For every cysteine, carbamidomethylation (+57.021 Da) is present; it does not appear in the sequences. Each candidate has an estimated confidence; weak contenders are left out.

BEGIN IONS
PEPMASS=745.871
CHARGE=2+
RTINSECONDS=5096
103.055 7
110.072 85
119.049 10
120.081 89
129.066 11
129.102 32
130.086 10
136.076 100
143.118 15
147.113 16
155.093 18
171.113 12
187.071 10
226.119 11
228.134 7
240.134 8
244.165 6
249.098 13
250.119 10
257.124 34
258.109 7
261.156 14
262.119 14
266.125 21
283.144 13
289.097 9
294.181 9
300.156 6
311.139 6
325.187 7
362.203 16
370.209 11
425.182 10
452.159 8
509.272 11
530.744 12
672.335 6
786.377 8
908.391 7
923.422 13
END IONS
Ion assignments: 120.081 [Imm-F], 129.102 [y1-H2O], 130.086 [y1-NH3], 136.076 [Imm-Y], 143.118 [a2], 147.113 [y1], 171.113 [b2], 228.134 [b3], 258.109 [internal-AGE], 294.181 [y2], 300.156 [internal-GEL], 452.159 [internal-CQY], 908.391 [y6]
Peptide call: VAGELLCQYYFK (very likely)
PTMs: only the fixed ones | Elemental formula: C70H103N15O19S | Monoisotopic mass: 1489.7275 Da | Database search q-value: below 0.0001 | Source protein: Uncharacterized epimerase/dehydratase SAV0553 (SAV0553, Q99W56) | Organism: Staphylococcus aureus | Order taken from the database: V1-A2, E4-L6, C7-Y10

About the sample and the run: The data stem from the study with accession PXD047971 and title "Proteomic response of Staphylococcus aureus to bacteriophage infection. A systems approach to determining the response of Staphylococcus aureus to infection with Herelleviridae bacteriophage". organism=Staphylococcus aureus. Recorded for this sample: strain: SA191REV (sequence type 239); material: cells; medium: LB. Protein cleavage by trypsin. Instrument used: Q Exactive HF.